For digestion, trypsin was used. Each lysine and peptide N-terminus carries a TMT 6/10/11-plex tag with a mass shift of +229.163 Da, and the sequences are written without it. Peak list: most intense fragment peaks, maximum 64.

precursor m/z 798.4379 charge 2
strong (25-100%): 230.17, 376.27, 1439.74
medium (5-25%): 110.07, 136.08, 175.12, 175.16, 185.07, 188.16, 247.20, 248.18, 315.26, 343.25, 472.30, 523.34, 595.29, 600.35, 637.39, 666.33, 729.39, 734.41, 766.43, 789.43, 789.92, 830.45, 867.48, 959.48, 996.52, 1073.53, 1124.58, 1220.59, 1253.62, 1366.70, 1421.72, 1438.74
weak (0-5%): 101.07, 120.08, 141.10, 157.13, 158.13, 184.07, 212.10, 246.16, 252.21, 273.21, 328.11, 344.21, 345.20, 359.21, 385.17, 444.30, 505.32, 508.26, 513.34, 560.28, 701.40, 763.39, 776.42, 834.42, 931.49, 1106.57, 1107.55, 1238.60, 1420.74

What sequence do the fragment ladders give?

The precursor is at m/z 798.4379, its charge is 2+, and its neutral mass is 1594.861 Da.

Take water plus a proton (19.018) as the start and read the y series from the C-terminus:
y1 376.27: +357.25 = K(+229.16)
y2 523.34: +147.07 = F
y3 637.39: +114.05 = N
y4 766.43: +129.04 = E
y5 867.48: +101.05 = T
y6 996.52: +129.04 = E
y7 1124.58: +128.06 = Q
y8 1253.62: +129.04 = E
Last y ion to MH+: 342.25 = L/I with the terminal +229.16

b ladder as read from the N-terminus, with a proton (1.007) as the base:
b1 343.25: +342.24 = L/I with the terminal +229.16
b2 472.30: +129.05 = E
b3 600.35: +128.05 = Q
b4 729.39: +129.04 = E
b5 830.45: +101.06 = T
b6 959.48: +129.03 = E
b7 1073.53: +114.05 = N
b8 1220.59: +147.06 = F
Whole peptide (MH+, less water) minus the last b ion: 357.27 = K(+229.16)

The matched sequence, IEQETENFK, has a theoretical mass of 1594.861 Da. The masses do not tell L from I, so that choice is not read from the ladders.

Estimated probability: 99%
Explained peaks: 101.07 (Q immonium), 120.08 (F immonium), 230.17 (cleaved tag), 315.26 (a(1)), 343.25 (b(1)), 376.27 (y(1)), 444.30 (a(2)), 472.30 (b(2)), 523.34 (y(2)), 600.35 (b(3)), 637.39 (y(3)), 701.40 (a(4)), 729.39 (b(4)), 766.43 (y(4)), 789.43 (precursor-18^2), 789.92 (precursor-17^2), 830.45 (b(5)), 867.48 (y(5)), 931.49 (a(6)), 959.48 (b(6)), 996.52 (y(6)), 1073.53 (b(7)), 1106.57 (y(7)-18), 1107.55 (y(7)-17), 1124.58 (y(7)), 1220.59 (b(8)), 1253.62 (y(8))